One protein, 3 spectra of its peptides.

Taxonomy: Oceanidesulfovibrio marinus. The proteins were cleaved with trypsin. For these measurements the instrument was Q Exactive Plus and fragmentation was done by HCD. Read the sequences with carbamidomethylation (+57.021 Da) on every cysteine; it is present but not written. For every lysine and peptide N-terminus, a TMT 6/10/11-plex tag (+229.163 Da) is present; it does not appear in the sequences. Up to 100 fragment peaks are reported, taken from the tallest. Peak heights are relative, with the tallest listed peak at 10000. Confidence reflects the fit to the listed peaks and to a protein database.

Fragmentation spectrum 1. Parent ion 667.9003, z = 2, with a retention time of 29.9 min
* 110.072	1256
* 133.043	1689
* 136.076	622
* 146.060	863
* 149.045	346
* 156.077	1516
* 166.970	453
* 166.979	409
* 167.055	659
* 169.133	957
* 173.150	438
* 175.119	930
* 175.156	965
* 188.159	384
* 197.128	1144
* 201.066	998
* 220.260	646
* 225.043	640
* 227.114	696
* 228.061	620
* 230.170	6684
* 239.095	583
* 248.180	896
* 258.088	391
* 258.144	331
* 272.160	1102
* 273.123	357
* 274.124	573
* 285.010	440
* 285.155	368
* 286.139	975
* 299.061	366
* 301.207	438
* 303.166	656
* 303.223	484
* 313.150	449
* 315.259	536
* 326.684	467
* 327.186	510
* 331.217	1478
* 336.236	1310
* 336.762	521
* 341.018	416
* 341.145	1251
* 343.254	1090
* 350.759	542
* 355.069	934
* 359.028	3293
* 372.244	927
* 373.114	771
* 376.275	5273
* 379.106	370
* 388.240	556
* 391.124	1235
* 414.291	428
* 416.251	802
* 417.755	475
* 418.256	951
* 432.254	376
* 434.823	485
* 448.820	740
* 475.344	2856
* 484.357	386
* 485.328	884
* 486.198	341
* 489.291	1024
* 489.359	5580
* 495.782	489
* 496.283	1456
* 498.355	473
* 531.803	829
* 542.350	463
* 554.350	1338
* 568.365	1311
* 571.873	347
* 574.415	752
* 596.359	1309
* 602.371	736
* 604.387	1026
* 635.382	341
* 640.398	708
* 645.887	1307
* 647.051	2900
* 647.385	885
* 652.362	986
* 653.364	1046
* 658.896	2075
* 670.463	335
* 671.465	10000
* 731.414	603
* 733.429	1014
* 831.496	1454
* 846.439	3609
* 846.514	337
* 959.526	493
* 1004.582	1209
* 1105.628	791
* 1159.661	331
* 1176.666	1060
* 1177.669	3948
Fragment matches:
230.17 tag ion
272.16 int. GTI
303.22 a_1
331.22 b_1
376.28 y_1
388.24 b_2
489.29 b_3
489.36 y_2
602.37 b_4
604.39 y_3
658.90 prec-18^2+
731.41 b_5
733.43 y_4
846.44 b_6
846.51 y_5
959.53 b_7
1004.58 y_7
Suggested sequence: TGTIEDLK, probability 0.99

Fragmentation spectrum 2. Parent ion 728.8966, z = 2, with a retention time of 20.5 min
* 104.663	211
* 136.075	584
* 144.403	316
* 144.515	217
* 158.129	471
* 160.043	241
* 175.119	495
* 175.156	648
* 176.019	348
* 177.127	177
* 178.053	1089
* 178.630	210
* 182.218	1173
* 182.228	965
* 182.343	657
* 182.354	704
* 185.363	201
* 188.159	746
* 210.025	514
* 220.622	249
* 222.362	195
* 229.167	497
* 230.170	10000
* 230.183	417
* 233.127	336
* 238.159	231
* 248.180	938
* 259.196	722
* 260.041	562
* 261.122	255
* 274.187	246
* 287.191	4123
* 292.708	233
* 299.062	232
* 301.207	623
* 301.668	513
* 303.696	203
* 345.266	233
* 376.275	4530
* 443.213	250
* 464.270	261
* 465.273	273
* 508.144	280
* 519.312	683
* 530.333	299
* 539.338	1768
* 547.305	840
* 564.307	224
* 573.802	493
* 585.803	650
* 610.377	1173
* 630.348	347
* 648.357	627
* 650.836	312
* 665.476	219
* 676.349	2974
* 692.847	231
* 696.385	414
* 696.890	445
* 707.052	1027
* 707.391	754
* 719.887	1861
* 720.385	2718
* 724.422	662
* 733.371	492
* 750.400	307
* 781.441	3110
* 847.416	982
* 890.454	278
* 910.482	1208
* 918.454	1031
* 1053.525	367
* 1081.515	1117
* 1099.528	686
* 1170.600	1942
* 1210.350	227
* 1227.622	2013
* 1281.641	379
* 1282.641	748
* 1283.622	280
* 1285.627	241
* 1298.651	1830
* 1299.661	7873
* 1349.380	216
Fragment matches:
136.08 imm(Y)
230.17 tag ion
233.13 int. PY-28
259.20 a_1
261.12 int. PY
287.19 b_1
376.28 y_1
519.31 a_3
539.34 y_2
547.31 b_3
585.80 y_8^2+
610.38 y_3
648.36 a_4
676.35 b_4
707.39 y_4-17
719.89 prec-18^2+
720.39 prec-17^2+
724.42 y_4
733.37 b_5
781.44 y_5
847.42 b_6
890.45 a_7
910.48 y_6
918.45 b_7
1053.53 a_8
1081.52 b_8
1170.60 y_8
Suggested sequence: GPYEGNAYK, probability 0.99

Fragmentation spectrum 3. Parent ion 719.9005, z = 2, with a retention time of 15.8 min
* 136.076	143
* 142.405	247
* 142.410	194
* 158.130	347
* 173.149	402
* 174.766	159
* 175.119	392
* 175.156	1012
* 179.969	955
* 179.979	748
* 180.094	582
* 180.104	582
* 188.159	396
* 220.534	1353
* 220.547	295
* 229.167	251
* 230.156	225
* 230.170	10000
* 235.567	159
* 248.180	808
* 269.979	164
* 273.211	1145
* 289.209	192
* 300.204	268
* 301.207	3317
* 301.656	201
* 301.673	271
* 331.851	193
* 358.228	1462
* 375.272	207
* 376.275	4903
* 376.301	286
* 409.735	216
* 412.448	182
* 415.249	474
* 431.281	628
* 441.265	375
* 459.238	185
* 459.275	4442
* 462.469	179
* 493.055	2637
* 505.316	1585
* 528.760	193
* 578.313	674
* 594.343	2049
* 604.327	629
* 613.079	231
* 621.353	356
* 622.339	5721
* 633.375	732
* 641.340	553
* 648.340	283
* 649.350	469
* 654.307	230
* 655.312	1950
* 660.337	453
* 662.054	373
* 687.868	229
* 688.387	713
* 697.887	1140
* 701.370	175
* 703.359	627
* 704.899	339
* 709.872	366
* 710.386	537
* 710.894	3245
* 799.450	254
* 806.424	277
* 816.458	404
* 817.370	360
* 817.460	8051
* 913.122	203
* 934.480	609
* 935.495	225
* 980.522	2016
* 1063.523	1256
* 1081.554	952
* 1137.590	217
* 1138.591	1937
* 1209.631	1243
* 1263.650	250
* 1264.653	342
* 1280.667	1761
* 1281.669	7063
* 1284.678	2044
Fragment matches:
136.08 imm(Y)
230.17 tag ion
273.21 a_1
301.21 b_1
358.23 b_2
376.28 y_1
431.28 a_3
441.27 b_3-18
459.28 b_3
505.32 y_2
594.34 a_4
604.33 b_4-18
622.34 b_4
633.38 y_3
710.89 prec-18^2+
799.45 y_5-18
806.42 b_6
817.46 y_5
934.48 b_7
980.52 y_6
1063.52 b_8
1138.59 y_8
Suggested sequence: AGTYPSQEK, probability 0.99

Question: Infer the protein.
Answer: C4-dicarboxylate ABC transporter substrate-binding protein (DQK91_12090, A0A6P1ZIV7).

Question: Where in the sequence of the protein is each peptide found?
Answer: GPYEGNAYK (103-111), TGTIEDLK (135-142), AGTYPSQEK (247-255).

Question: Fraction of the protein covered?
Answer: 8% coverage, from 26 of 329 residues.